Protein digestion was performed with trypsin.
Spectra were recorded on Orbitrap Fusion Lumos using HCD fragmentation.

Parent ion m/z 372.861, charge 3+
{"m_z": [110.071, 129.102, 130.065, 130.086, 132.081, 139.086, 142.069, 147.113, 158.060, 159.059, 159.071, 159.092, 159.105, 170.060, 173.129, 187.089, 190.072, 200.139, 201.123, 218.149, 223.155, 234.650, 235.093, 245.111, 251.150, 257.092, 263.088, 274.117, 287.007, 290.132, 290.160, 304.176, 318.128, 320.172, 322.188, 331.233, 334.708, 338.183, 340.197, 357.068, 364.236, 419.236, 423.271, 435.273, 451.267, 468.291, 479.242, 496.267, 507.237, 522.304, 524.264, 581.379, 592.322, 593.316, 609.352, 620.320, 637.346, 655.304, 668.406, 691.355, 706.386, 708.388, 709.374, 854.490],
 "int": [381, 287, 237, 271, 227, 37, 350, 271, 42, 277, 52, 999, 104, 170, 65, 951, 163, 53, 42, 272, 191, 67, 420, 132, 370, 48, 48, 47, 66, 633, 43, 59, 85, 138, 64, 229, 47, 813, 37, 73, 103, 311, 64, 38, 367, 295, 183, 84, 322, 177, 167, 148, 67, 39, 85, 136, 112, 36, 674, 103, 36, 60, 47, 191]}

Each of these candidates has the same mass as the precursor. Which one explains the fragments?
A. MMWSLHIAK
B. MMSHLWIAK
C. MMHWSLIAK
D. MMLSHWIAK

Option A. Matched b and y fragment ions: 10 for A, 5 for B, 5 for C and 5 for D.

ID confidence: 0.99
Interpreted peaks:
159.092,immonium W
338.183,int. SLH
668.406,y6
235.093,a2
110.071,immonium H
451.267,y4-NH3
419.236,y7-NH3^2
468.291,y4
129.102,y1-H2O
218.149,y2
147.113,y1
130.086,y1-NH3
331.233,y3
854.490,y7
524.264,int. WSLH
581.379,y5
320.172,int. SLH-H2O
364.236,int. LHI
234.650,y4^2
322.188,int. HIA
200.139,y2-H2O
263.088,b2
334.708,y6^2
201.123,y2-NH3
435.273,int. LHIA